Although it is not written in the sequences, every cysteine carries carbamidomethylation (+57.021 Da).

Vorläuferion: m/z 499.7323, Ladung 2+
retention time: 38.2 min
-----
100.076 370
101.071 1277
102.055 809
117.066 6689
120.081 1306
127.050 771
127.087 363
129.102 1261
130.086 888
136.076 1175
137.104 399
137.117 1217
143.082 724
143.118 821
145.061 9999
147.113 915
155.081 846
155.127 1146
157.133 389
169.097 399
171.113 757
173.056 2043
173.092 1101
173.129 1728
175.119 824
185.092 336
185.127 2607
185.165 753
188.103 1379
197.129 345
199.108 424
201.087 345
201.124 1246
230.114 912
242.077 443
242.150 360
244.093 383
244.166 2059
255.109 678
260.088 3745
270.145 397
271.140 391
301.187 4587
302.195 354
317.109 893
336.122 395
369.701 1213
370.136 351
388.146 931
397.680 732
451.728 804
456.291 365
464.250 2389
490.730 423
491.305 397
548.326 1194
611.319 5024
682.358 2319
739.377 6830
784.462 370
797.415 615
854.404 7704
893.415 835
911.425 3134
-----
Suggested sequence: SGDGAFYGPK
Estimated confidence: 0.99
Formula: C45H63N11O15; Bond coverage: 9 of 9; Observed mass: 997.450 Da
Annotated peaks: a2 117.066 | immonium F 120.081 | b2-H2O 127.050 | GP-CO internal 127.087 | y1-H2O 129.102 | y1-NH3 130.086 | immonium Y 136.076 | b2 145.061 | y1 147.113 | GP internal 155.081 | GD internal 173.056 | b3-H2O 242.077 | DGA internal 244.093 | y2 244.166 | b3 260.088 | y3 301.187 | b4 317.109 | b5-H2O 370.136 | b5 388.146 | y4 464.250 | p-H2O++ 490.730 | y5 611.319 | y6 682.358 | y7 739.377 | y8 854.404 | y9-H2O 893.415 | y9 911.425

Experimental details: The specimen is from Homo sapiens. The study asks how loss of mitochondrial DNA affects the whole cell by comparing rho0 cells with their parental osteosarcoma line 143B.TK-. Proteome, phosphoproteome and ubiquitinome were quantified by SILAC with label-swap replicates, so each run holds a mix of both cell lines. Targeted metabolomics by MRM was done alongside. Recorded for this sample: material: cells; strain: 143B.TK- and its rho0 derivative (mixed); method: SILAC labelling, Q Exactive; silac mix: rho0 cells versus parental 143B.TK- cells. Peptides were fragmented with HCD.